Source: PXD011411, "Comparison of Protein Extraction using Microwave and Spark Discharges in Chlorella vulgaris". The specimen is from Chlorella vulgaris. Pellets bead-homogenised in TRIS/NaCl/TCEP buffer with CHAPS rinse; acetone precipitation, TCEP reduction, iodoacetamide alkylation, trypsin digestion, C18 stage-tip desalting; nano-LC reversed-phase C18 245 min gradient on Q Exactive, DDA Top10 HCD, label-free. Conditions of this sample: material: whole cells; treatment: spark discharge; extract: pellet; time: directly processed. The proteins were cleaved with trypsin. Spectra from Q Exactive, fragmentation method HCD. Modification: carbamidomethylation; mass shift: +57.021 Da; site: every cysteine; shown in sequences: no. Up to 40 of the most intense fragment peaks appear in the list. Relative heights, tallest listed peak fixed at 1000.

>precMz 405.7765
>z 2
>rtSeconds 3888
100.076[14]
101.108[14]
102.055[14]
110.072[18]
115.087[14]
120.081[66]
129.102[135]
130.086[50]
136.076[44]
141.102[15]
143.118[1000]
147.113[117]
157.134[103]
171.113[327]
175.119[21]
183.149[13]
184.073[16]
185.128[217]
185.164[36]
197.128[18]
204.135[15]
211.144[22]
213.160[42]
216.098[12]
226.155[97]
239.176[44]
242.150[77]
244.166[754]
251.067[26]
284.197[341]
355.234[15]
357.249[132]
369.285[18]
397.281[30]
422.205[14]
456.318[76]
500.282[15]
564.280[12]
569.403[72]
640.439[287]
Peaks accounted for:
147.113  y1 +K
244.166  y2 +P
357.249  y3 +L
456.318  y4 +V
569.403  y5 +L
640.439  y6 +A
171.113  b2 +AV
242.150  b3 +A
355.234  b4 +L
129.102  y1-H2O
130.086  y1-NH3
226.155  y2-H2O
143.118  a2
157.134  int(AL-CO)
183.149  int(LP-CO)
185.128  int(AL)
185.164  int(LV-CO)
211.144  int(LP)
213.160  int(LV)
284.197  int(VAL)
397.281  int(ALVL)
101.108  immonium K
Candidates:
1. AVALVLPK (secure, 99%)
Mods: none
Formula: C39H71N9O9
Monoisotopic mass: 809.5375 Da
Mass error: +1.2 ppm
Matched intensity: 91%
Protein: Glyceraldehyde-3-phosphate dehydrogenase (D9Q98_009981, A0A9D4TFY7)
Protein positions: 286-293
Organism: Chlorella vulgaris
Neutral mass: 809.538 Da
Residues whose order the peaks leave open: A1-V2